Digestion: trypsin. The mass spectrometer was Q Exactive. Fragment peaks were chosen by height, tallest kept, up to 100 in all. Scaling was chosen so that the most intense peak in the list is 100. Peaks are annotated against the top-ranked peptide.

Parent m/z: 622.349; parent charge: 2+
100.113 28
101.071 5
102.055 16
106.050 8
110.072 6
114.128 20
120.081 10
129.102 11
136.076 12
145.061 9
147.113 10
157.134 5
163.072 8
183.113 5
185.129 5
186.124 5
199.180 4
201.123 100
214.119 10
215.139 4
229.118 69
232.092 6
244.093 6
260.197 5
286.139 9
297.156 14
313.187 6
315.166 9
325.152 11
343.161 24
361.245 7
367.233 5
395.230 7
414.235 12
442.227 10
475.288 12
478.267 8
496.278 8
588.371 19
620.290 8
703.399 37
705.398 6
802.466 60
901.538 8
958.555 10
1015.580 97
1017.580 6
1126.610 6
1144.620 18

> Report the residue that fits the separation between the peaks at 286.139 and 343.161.
Here the gap is 57.022, a match for glycine (G) with its residue mass of 57.021.

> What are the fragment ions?
y1 (147.113); y2 (260.197); y3 (361.245); y4 (475.288); y5 (588.371); y6 (703.399); y7 (802.466); y8 (901.538); y9 (958.555); y10 (1015.580); y11 (1144.620); b2 (229.118); b3 (286.139); b4 (343.161); b5 (442.227); y1-H2O (129.102); y11-H2O (1126.610); b4-H2O (325.152); a2 (201.123); a4 (315.166); a5 (414.235); internal-GGV (214.119); internal-TL (215.139); internal-EGG (244.093); internal-GGVV (313.187); E immonium (102.055)

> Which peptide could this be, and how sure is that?
VEGGVVDLNTLK, very strong

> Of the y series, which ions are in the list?
y1, y2, y3, y4, y5, y6, y7, y8, y9, y10 and y11.